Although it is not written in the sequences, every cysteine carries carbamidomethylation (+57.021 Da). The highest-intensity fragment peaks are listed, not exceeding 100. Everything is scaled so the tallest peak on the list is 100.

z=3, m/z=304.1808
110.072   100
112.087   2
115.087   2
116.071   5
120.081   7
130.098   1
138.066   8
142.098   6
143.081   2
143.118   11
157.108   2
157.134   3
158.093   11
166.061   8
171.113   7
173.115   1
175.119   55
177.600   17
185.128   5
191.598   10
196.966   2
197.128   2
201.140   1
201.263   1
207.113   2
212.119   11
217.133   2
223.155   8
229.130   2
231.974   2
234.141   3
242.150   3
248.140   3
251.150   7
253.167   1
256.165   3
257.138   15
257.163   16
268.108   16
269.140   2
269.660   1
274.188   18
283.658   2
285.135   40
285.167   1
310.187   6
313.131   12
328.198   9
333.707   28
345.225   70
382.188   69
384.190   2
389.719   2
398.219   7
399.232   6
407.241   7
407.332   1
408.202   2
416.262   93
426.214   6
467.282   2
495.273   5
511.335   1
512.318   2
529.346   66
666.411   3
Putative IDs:
  PFHLAAVR (high)
Elemental formula: C43H67N13O9
Calculated monoisotopic mass: 909.5185 Da
Error: +2.3 ppm
Explained intensity: 85%
Organism: Homo sapiens
Labelled peaks: y1 at 175.119 | y2 at 274.188 | y3 at 345.225 | y3++ at 173.115 | y4 at 416.262 | y5 at 529.346 | y6 at 666.411 | y6++ at 333.707 | y7++ at 407.241 | b3 at 382.188 | b3++ at 191.598 | b4 at 495.273 | b4++ at 248.140 | b5++ at 283.658 | y1-H2O at 157.108 | y1-NH3 at 158.093 | y2-NH3 at 257.163 | y3-NH3 at 328.198 | y4-NH3 at 399.232 | y5-NH3 at 512.318 | a2 at 217.133 | internal AA-CO at 115.087 | internal AA at 143.081 | internal AV-CO at 143.118 | internal LA-CO at 157.134 | internal AV at 171.113 | internal LA at 185.128 | internal HL-CO at 223.155 | internal AAV at 242.150 | internal HL at 251.150 | internal LAA at 256.165 | internal FH-CO at 257.138 | internal FH at 285.135 | internal FHL at 398.219 | immonium H at 110.072 | immonium R-NH3 at 112.087 | immonium F at 120.081

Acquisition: The biological material was derived from Homo sapiens. Proteins were digested with trypsin. Method used for fragmentation: HCD.